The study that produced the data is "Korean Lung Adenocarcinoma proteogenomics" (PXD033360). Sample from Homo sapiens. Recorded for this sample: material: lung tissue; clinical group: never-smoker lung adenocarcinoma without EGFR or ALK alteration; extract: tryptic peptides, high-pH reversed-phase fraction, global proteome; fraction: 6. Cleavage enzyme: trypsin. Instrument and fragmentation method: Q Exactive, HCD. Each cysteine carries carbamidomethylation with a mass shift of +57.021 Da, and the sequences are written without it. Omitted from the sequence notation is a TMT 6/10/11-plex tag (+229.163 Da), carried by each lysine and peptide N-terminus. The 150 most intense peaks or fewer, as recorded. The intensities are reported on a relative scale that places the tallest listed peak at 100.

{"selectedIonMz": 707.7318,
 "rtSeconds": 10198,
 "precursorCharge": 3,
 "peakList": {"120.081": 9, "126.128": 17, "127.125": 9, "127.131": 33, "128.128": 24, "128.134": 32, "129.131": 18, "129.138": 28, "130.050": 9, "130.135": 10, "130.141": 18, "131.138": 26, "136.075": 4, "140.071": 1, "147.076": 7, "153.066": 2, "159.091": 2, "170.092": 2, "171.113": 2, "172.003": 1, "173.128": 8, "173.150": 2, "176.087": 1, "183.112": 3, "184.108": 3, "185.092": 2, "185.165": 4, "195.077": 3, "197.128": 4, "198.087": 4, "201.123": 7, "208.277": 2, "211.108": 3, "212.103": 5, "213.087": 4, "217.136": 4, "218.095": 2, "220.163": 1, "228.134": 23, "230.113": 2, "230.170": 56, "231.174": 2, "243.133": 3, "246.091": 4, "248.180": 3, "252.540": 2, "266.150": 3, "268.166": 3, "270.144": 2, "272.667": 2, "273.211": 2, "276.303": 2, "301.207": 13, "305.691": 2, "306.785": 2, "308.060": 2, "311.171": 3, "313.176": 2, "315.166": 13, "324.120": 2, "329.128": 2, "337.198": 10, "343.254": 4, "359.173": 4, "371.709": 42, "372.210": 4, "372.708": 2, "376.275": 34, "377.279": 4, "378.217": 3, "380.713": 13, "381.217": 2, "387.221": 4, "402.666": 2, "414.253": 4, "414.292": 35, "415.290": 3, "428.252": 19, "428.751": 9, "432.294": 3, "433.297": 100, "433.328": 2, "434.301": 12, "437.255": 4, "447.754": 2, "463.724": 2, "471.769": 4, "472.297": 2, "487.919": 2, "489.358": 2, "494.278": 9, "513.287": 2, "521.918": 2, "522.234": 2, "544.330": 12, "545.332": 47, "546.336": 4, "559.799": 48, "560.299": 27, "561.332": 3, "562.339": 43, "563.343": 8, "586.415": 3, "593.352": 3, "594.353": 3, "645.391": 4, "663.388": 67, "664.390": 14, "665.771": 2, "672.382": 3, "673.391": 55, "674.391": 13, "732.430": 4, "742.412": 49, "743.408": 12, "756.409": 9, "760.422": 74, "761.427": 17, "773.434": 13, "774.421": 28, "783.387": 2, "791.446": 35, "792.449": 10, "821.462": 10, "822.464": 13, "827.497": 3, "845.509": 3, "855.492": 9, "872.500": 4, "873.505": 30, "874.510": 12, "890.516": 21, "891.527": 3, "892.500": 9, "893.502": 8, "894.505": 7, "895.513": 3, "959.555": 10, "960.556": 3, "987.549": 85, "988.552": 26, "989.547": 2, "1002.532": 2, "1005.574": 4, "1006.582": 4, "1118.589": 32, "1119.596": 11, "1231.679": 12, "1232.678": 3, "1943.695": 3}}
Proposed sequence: ALMQSLNMLVQTEGK
Reliability: near certain, 99%
Precursor error: -0.2 ppm | Explained intensity: 75% | Cleavages seen: 14 of 14 | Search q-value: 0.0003 | Protein match: Probable bifunctional dTTP/UTP pyrophosphatase/methyltransferase protein (ASMTL, O95671) | Protein positions: 569-583 | Organism: Homo sapiens | Order not shown by the fragments: none
Ions assigned: y2 at 433.297, b7 at 987.549, b5 at 760.422, y4 at 663.388, tag ion at 230.170, b4 at 673.391, b5-H2O at 742.412, b3 at 545.332, y3 at 562.339, y5 at 791.446, b2 at 414.292, y1 at 376.275, tag reporter at 127.131, b8 at 1118.589, tag reporter at 128.134, b6 at 873.505, y5-NH3 at 774.421, tag reporter at 129.138, tag reporter at 131.138, b7 isotope at 988.552, tag reporter at 128.128, LN internal at 228.134, y6 at 890.516, tag reporter at 130.141, tag reporter at 129.131, tag reporter at 126.128, b5 isotope at 761.427, y4 isotope at 664.390, y5-H2O at 773.434, SLN internal at 315.166, b4 isotope at 674.391, b1 at 301.207, y2 isotope at 434.301, y3-H2O at 544.330, b9 at 1231.679, b6 isotope at 874.510, b8 isotope at 1119.596, tag reporter at 130.135, a7 at 959.555, y5 isotope at 792.449, b6-H2O at 855.492, tag reporter at 127.125, y3 isotope at 563.343, SL-CO internal at 173.128, SL internal at 201.123, QT-H2O internal at 212.103, a5 at 732.430, b3 isotope at 546.336, y5-H2O 2+ at 387.221, NM internal at 246.091, a4 at 645.391, LNM internal at 359.173, y1 isotope at 377.279, y6-H2O at 872.500, b9 isotope at 1232.678, a7 isotope at 960.556, a6 at 845.509, y10-H2O 2+ at 672.382, y6 isotope at 891.527, SL-H2O internal at 183.112, b7 2nd isotope at 989.547, tag ion isotope at 231.174, a1 at 273.211, y3-H2O 2+ at 272.667, NM-CO internal at 218.095, QT internal at 230.113